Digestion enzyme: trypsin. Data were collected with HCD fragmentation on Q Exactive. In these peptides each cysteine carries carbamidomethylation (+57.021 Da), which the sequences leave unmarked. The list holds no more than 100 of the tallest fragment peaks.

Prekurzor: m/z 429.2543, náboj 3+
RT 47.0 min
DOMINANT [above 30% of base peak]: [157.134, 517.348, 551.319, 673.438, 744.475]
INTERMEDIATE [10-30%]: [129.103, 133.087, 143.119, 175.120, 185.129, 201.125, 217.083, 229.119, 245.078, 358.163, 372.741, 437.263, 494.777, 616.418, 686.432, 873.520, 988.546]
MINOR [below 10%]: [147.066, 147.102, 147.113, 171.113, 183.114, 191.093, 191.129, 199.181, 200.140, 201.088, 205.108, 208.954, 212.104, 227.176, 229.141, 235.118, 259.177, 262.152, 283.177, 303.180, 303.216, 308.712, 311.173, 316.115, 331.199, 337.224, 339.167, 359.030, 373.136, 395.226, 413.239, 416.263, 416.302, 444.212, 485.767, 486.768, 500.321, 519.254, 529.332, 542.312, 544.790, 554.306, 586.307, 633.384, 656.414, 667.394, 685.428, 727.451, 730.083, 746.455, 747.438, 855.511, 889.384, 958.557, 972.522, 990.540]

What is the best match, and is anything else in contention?
AILDEAGVTIKR - confident

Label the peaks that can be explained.
a2 (157.134), y1 (175.120), int. VT-18 (183.114), b2 (185.129), int. IL-28 (199.181), y3-17^2 (200.140), int. EA (201.088), int. VT (201.125), int. DE-28 (217.083), int. IL (227.176), int. LD (229.119), int. DE (245.078), y4^2 (259.177), y2 (303.216), y5^2 (308.712), int. DEA (316.115), y6^2 (337.224), int. LDE (358.163), y7^2 (372.741), int. DEAG (373.136), b4-18 (395.226), b4 (413.239), y3 (416.302), y8^2 (437.263), y9-18^2 (485.767), y9^2 (494.777), y4-17 (500.321), y4 (517.348), y10-18^2 (542.312), y10^2 (551.319), y5 (616.418), y6-17 (656.414), y6 (673.438), y7-17 (727.451), y7 (744.475), y8-18 (855.511), y8 (873.520), y9 (988.546)

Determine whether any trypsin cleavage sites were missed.
1, located after K11.

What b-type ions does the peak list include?
b2 and b4.